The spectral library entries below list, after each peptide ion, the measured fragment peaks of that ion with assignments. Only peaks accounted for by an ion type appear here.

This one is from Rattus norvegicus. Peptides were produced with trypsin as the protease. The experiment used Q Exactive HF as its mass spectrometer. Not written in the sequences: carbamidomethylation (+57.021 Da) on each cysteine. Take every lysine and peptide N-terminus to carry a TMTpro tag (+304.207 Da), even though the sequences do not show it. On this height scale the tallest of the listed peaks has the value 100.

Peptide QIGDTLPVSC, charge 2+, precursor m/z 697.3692
ion 169.133: 24 <PV-CO internal>
ion 179.048: 33 <y1>
ion 197.128: 19 <PV internal>
ion 248.070: 5 <y2-H2O>
ion 266.080: 87 <y2>
ion 266.150: 2 <PVS-H2O internal>
ion 284.160: 19 <PVS internal>
ion 305.214: 4 <intact tag>
ion 365.149: 3 <y3>
ion 433.273: 20 <b1>
ion 444.191: 6 <y4-H2O>
ion 462.201: 56 <y4>
ion 518.362: 2 <a2>
ion 546.357: 14 <b2>
ion 575.286: 2 <y5>
ion 603.378: 5 <b3>
ion 718.405: 32 <b4>
ion 791.458: 5 <a5>
ion 801.442: 30 <b5-H2O>
ion 819.453: 87 <b5>
ion 904.542: 24 <a6>
ion 914.525: 24 <b6-H2O>
ion 932.536: 100 <b6>
ion 1029.590: 8 <b7>
ion 1100.662: 5 <a8>
ion 1128.658: 19 <b8>
Certainty: 99%

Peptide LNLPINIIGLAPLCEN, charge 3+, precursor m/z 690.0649
ion 141.102: 2 <AP-CO internal>
ion 169.097: 2 <AP internal>
ion 171.113: 2 <IG internal>
ion 183.149: 13 <LP-CO internal>
ion 200.139: 4 <NL-CO internal>
ion 211.144: 10 <LP internal>
ion 228.134: 3 <NL internal>
ion 244.093: 9 <y2-H2O>
ion 262.086: 5 <CE-CO internal>
ion 262.103: 3 <y2>
ion 282.181: 2 <LAP internal>
ion 284.197: 3 <IIG internal>
ion 290.081: 12 <CE internal>
ion 305.215: 5 <intact tag>
ion 325.187: 25 <NLP internal>
ion 371.175: 12 <PLC internal>
ion 404.123: 3 <y3-H2O>
ion 405.107: 2 <y3-NH3>
ion 418.298: 5 <b1>
ion 422.134: 10 <y3>
ion 438.272: 4 <NLPI internal>
ion 500.217: 7 <PLCE internal>
ion 532.342: 28 <b2>
ion 614.260: 2 <y5-H2O>
ion 615.243: 4 <y5-NH3>
ion 617.431: 9 <a3>
ion 632.271: 20 <y5>
ion 645.425: 100 <b3>
ion 703.308: 5 <y6>
ion 742.478: 21 <b4>
ion 827.568: 4 <a5>
ion 855.562: 25 <b5>
ion 941.611: 4 <a6>
ion 952.580: 2 <b6-NH3>
ion 969.605: 52 <b6>
ion 1054.693: 2 <a7>
ion 1082.689: 41 <b7>
ion 1195.771: 5 <b8>
ion 1235.771: 3 <b9-NH3>
ion 1252.797: 7 <b9>
Certainty: 99%